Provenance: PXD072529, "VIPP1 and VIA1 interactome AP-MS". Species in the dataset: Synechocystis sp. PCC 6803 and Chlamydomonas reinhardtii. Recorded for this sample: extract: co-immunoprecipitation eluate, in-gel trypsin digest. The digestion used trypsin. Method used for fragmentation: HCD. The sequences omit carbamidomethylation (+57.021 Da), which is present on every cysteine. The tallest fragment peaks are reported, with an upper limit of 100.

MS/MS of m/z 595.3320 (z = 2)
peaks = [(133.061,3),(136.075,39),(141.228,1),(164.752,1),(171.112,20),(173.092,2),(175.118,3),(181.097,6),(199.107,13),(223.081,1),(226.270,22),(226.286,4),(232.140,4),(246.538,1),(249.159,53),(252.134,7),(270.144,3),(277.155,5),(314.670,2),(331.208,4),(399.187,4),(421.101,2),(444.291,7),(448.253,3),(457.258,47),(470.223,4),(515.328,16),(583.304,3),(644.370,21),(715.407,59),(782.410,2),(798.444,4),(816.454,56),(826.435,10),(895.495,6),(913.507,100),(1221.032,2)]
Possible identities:
1. YIPTAEALVGR [99%]
Calculated monoisotopic mass: 1188.6503 Da; Share of listed intensity explained: 90%; Source protein: methionine--tRNA ligase (CHLRE_02g087950v5, A0A2K3E124); Protein positions: 858-868; Organism: Chlamydomonas reinhardtii
Annotated peaks: 136.075 (imm Y); 171.112 (PT-CO internal); 173.092 (TA internal); 175.118 (y1); 181.097 (PT-H2O internal); 199.107 (PT internal); 232.140 (y2); 249.159 (a2); 252.134 (PTA-H2O internal); 270.144 (PTA internal); 277.155 (b2); 331.208 (y3); 399.187 (PTAE internal); 444.291 (y4); 448.253 (y9-H2O^2); 457.258 (y9^2); 470.223 (PTAEA internal); 515.328 (y5); 583.304 (PTAEAL internal); 644.370 (y6); 715.407 (y7); 798.444 (y8-H2O); 816.454 (y8); 895.495 (y9-H2O); 913.507 (y9)